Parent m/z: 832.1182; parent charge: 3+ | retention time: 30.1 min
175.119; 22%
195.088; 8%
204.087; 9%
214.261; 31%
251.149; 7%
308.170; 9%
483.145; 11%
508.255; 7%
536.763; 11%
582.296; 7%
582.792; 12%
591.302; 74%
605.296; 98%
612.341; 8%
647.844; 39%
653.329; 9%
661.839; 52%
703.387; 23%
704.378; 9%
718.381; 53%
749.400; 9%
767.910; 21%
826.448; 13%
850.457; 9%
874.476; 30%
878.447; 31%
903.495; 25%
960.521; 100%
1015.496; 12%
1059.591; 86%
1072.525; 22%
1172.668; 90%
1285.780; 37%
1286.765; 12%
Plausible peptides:
1. LRDLNHEHGHLLVGSLSQQGKR | 99%
Formula: C106H176N38O32; Calculated monoisotopic mass: 2493.3313 Da; Bond coverage: 12 of 21; Observed mass: 2493.333 Da; Order not fixed by the main ion series: L1-N5, S15-L16, S17-K21
Annotation: 175.119 (y1), 195.088 (HG internal), 251.149 (HL internal), 308.170 (GHL internal), 508.255 (b8(2+)), 536.763 (b9(2+)), 605.296 (b10(2+)), 612.341 (b5), 653.329 (b11-NH3(2+)), 661.839 (b11(2+)), 703.387 (y6), 718.381 (b12(2+)), 749.400 (b6), 767.910 (b13(2+)), 826.448 (parent-NH3(3+)), 878.447 (b7), 903.495 (y8), 960.521 (y9), 1015.496 (b8), 1059.591 (y10), 1072.525 (b9), 1172.668 (y11), 1285.780 (y12)

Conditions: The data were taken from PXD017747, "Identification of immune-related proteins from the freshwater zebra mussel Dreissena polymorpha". Sample species: Dreissena polymorpha. The enzyme used for digestion was trypsin. Mass spectrometer used: Q Exactive HF.